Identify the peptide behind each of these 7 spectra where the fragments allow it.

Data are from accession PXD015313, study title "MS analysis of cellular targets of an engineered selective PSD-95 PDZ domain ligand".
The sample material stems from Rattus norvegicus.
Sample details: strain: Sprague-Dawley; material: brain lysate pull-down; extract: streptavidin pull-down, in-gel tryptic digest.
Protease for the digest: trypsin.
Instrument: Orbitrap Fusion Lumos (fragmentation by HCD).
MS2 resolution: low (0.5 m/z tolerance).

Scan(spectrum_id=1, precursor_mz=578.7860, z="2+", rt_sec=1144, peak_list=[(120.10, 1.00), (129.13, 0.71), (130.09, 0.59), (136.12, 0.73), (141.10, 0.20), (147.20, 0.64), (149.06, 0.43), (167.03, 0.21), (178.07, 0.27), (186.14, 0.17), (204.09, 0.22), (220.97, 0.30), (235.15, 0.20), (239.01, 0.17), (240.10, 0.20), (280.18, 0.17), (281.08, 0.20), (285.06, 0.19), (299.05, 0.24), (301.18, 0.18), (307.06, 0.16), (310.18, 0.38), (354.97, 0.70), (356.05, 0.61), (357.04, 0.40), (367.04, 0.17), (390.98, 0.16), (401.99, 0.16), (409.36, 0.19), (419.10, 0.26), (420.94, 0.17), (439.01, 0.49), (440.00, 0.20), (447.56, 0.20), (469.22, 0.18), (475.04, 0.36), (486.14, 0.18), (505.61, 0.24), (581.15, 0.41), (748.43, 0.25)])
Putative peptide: (+57.02)-FDQKGDVYK - 0.60 / FDQK(+57.02)GDVYK - 0.10
Annotation under the best match: 120.10: immonium F, 129.13: y1-H2O, 136.12: immonium Y, 147.20: y1, 310.18: y2, 409.36: y3, 581.15: y5, 748.43: b6

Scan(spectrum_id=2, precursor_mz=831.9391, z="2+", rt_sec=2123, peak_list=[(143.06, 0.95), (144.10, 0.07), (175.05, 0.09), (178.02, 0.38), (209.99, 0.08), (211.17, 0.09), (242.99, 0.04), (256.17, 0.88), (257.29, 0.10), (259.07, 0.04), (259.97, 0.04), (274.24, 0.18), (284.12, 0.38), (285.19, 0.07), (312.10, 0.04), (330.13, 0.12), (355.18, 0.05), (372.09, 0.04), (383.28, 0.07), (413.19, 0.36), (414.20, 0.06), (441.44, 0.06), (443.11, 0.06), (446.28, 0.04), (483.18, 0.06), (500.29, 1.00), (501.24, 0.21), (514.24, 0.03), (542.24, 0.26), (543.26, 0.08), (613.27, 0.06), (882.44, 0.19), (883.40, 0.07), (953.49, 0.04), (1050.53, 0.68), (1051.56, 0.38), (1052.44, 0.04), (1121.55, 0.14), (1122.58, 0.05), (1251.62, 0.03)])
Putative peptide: (+57.02)-IIEEAPAPGIDPEVR - 0.70
Annotation: 143.06: a1, 175.05: y1, 256.17: a2, 274.24: y2, 284.12: b2, 413.19: b3, 414.20: b3 13C, 483.18: y4-NH3, 500.29: y4, 501.24: y4 13C, 514.24: a4, 542.24: b4, 543.26: b4 13C, 613.27: b5, 882.44: y8, 883.40: y8 13C, 953.49: y9, 1050.53: y10, 1051.56: y10 13C, 1121.55: y11, 1122.58: y11 13C

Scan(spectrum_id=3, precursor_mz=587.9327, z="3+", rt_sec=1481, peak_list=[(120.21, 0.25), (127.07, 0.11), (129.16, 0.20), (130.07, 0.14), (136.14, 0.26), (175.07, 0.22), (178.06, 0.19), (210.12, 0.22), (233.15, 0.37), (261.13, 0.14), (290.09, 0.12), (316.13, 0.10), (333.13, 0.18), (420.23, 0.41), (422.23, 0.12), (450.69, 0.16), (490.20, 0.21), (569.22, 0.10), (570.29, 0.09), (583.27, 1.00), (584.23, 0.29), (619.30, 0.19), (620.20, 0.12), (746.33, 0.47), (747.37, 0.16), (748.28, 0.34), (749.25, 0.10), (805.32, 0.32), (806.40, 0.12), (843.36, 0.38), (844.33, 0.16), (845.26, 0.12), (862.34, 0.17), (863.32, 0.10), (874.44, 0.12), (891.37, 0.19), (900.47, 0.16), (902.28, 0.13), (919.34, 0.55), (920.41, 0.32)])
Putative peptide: (+57.02)-RFEEEGNPYYSSAR - 0.35 / RFE(+57.02)EEGNPYYSSAR - 0.30
Annotation under the best match: 136.14: immonium Y, 175.07: y1, 316.13: y3-NH3, 333.13: y3, 420.23: y4, 422.23: y7^2, 490.20: b3, 583.27: y5, 584.23: y5 13C, 619.30: b4, 746.33: y6, 747.37: y6 13C, 748.28: b5, 749.25: b5 13C, 805.32: b6, 806.40: b6 13C, 843.36: y7, 844.33: y7 13C, 902.28: b7-NH3, 919.34: b7, 920.41: b7 13C

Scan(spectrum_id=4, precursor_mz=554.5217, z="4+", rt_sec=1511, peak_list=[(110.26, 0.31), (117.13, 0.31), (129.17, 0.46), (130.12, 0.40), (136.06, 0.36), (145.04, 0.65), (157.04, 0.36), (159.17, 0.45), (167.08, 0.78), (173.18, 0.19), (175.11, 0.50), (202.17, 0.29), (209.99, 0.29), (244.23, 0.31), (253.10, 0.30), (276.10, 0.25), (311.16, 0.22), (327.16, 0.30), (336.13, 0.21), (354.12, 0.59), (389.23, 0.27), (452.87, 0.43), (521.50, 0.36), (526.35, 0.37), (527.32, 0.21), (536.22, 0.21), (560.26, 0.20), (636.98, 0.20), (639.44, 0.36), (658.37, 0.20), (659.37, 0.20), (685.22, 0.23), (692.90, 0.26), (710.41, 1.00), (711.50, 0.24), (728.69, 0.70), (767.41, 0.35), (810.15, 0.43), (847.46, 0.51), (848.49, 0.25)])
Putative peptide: SGVTDHYALDDH(+57.02)HALHLTR - 0.35 / SGVTDHYALDDHH(+57.02)ALHLTR - 0.30
Annotation under the best match: 117.13: a2, 136.06: immonium Y, 145.04: b2, 157.04: y1-H2O, 173.18: b4^2, 175.11: y1, 244.23: b3, 276.10: y2, 327.16: b4-H2O, 389.23: y3, 521.50: y8^2 or b10-H2O^2, 526.35: y4, 639.44: y5, 658.37: y16^3, 685.22: b12^2 or y17-H2O^3, 692.90: y11^2, 710.41: y6, 711.50: y6 13C, 728.69: y12^2, 810.15: y13^2, 847.46: y7, 848.49: y7 13C

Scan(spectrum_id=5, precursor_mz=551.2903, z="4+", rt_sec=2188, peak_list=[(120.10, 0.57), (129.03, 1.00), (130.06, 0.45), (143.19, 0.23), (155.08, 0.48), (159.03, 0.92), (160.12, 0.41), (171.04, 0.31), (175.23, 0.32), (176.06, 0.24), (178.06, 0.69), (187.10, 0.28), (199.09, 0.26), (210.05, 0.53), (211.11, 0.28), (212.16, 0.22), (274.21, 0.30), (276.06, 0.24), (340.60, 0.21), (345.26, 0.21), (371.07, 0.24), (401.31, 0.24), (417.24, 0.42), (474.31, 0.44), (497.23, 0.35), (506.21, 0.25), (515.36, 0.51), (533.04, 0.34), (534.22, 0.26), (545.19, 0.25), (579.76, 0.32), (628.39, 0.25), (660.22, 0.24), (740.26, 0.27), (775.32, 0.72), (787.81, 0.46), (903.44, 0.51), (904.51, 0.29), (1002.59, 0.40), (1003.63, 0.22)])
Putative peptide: AKVN(+0.98)TIPGFDGVVKDADEAVR - 0.90
Theoretical neutral mass: 2201.1328 Da | Precursor error: -0.3 ppm | Backbone bonds with an ion: 11 of 20 | From protein: Propionyl-CoA carboxylase alpha chain, mitochondrial (Pcca, A0A8I6A8G9) | Location: 198-218 | Species: Rattus norvegicus | Residues the ladder does not order: A1-T5, P7-D10, G11-V12, A16-D17
Annotation: 120.10: immonium F, 175.23: y1, 274.21: y2, 345.26: y3, 474.31: y4, 515.36: b5, 579.76: y11^2, 628.39: b6, 660.22: y6, 775.32: y7, 787.81: y15^2, 903.44: y8, 904.51: y8 13C, 1002.59: y9, 1003.63: y9 13C

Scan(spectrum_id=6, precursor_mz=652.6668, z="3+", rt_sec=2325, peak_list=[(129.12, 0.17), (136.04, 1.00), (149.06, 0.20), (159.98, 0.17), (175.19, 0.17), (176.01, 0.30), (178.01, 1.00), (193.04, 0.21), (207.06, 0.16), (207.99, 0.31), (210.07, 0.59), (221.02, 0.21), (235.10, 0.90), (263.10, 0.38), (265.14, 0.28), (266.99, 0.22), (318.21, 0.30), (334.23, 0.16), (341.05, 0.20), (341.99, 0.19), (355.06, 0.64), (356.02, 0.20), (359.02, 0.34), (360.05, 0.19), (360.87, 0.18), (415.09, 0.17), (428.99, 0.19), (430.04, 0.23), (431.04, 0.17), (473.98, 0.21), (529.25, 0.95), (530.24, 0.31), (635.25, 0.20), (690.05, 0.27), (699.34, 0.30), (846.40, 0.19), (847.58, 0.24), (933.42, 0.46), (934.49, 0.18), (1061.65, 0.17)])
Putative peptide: VYAE(+57.02)DPYKSFGLPSIGR - 0.35 / VYAED(+57.02)PYKSFGLPSIGR - 0.25 / VYAEDPYK(+57.02)SFGLPSIGR - 0.10
Annotation under the best match: 136.04: immonium Y, 175.19: y1, 235.10: a2, 263.10: b2, 265.14: y5^2, 318.21: b5^2, 334.23: b3, 529.25: y5, 530.24: y5 13C, 635.25: b5, 699.34: y7, 846.40: y8, 847.58: y15^2, 933.42: y9, 934.49: y9 13C, 1061.65: y10

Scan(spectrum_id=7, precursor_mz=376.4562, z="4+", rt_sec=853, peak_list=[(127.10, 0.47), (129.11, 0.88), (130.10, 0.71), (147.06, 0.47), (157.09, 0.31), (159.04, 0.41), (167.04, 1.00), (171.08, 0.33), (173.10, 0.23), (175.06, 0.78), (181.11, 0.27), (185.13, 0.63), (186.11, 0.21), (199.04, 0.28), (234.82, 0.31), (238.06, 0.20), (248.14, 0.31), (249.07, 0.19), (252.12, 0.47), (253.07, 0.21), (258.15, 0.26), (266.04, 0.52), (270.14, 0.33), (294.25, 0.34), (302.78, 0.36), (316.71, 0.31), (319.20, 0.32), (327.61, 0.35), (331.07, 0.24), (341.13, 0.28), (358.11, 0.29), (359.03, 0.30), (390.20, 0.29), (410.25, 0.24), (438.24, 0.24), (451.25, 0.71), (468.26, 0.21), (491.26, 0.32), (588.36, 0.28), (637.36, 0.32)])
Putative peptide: (+57.02)-VIAHGKDHPTAATK - 0.60 / VIAHGKDH(+57.02)PTAATK - 0.05
Annotation under the best match: 129.11: a1 or y1-H2O, 147.06: y1, 157.09: b1, 248.14: y2, 252.12: b2-H2O, 270.14: b2, 319.20: y3, 341.13: b3, 390.20: y4, 491.26: y5, 588.36: y6